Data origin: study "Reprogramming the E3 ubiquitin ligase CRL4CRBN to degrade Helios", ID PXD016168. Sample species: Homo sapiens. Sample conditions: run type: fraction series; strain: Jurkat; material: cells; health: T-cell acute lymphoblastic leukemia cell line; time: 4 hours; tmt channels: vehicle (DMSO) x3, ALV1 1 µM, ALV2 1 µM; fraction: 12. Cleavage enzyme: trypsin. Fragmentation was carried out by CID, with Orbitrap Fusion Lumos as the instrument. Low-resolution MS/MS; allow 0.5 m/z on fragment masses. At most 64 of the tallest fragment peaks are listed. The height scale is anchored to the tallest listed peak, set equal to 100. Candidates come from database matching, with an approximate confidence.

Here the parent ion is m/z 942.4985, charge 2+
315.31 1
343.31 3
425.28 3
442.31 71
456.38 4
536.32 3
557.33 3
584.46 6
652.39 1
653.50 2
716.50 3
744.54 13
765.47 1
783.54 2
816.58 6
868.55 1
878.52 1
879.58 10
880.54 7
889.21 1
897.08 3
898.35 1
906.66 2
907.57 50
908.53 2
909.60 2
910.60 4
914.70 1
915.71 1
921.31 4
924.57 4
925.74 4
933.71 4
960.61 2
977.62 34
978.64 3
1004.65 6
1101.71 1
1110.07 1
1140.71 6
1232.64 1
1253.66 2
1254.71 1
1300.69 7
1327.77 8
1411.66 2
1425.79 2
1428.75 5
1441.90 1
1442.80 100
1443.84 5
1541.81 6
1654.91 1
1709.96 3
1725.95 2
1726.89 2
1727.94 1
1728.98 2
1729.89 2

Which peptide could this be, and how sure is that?
(tmt)-LLQC(cam)YPPPEDPAVR
How sure: confident
Alternative assignments: n/a

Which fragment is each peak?
y4 (442.31), y5 (557.33), y9 (977.62), y10 (1140.71), y11 (1300.69), y12 (1428.75), y13 (1541.81), b1 (343.31), b2 (456.38), b3 (584.46), b4 (744.54), b5 (907.57), b6 (1004.65), b7 (1101.71), b9 (1327.77), b10 (1442.80), b13 (1709.96), y4-17 (425.28), y7-18 (765.47), y12-17 (1411.66), b10-17 (1425.79), a1 (315.31), a4 (716.50), a5 (879.58), precursor-18^2 (933.71), b5 iso1 (908.53), y9 iso1 (978.64), b10 iso1 (1443.84)

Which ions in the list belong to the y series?
y4, y5, y9, y10, y11, y12 and y13.